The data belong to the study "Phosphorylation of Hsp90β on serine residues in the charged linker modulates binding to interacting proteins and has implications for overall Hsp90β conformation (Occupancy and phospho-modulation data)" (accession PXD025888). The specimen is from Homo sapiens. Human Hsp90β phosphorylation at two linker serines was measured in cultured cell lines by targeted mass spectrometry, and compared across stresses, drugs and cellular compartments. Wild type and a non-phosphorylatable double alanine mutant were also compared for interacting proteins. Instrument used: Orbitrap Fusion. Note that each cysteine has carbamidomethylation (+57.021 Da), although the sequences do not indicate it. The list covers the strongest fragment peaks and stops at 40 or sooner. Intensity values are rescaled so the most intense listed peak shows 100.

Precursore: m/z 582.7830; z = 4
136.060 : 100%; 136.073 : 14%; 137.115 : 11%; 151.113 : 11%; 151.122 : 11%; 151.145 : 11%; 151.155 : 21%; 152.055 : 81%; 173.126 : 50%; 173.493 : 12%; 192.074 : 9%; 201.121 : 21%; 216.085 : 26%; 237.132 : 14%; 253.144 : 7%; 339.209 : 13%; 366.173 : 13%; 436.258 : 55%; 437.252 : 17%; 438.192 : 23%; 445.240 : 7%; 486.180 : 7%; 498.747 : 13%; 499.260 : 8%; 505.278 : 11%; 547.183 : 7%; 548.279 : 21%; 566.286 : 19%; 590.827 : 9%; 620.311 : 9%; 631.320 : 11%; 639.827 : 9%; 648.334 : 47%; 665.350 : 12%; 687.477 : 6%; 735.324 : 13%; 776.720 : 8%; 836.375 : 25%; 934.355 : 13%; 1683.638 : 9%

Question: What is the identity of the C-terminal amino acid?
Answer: Lysine [K].

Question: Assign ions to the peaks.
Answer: y3 +PSK[Label:13C(6)15N(2)] 339.209, y4 +P 436.258, y8 934.355, b2 +SL 201.121, b4 +VH 437.252, b5 +E 566.286, b6 +V 665.350, b11(2+) 590.827, b12(2+) +D 648.334, b14(3+) +VT 499.260, y1-18 137.115, y5-98 505.278, y5-98(2+) 253.144, y6-98 620.311, y7-98 735.324, y8-98 836.375, b5-18 548.279, b12-17(2+) 639.827, a2 173.126, internal VH 237.132, internal VHE 366.173, internal PPQD 438.192

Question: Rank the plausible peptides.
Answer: SLVHEVGK[Label:13C(6)15N(2)]PPQDVTDDS[Phospho]PPSK[Label:13C(6)15N(2)]
ID confidence: very high, 99%

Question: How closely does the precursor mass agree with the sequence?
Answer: The calculated value is m/z 582.7827, and the resulting error is +0.5 ppm.